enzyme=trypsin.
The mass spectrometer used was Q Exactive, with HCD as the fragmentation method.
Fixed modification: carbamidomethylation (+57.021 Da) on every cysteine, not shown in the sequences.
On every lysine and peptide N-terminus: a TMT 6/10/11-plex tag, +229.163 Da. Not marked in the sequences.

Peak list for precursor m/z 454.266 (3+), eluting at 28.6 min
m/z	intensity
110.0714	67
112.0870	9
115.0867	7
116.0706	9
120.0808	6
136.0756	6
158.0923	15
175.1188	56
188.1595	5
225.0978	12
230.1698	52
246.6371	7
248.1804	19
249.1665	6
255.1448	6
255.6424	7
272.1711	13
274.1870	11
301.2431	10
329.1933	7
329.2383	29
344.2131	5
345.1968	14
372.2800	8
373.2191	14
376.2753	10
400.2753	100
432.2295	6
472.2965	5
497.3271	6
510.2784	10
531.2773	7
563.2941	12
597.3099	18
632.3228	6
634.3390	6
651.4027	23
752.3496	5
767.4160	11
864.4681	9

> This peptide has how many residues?
11 residues.

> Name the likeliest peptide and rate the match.
VAPPGLSHTPR 0.99

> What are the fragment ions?
mz,ion
110.0714,H immonium
112.0870,R-NH3 immonium
158.0923,y1-NH3
175.1188,y1
225.0978,SH internal
230.1698,cleaved tag
246.6371,y4-H2O^2+
255.1448,y2-NH3
255.6424,y4^2+
272.1711,y2
301.2431,a1
329.2383,b1
372.2800,a2
373.2191,y3
400.2753,b2
497.3271,b3
510.2784,y4
597.3099,y5
651.4027,b5
767.4160,y7
864.4681,y8

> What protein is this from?
Sodium/potassium-transporting ATPase subunit beta (ATP1B1, A0A669BNY2), residues 92 to 102.

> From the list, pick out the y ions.
y1, y2, y3, y4, y5, y7 and y8.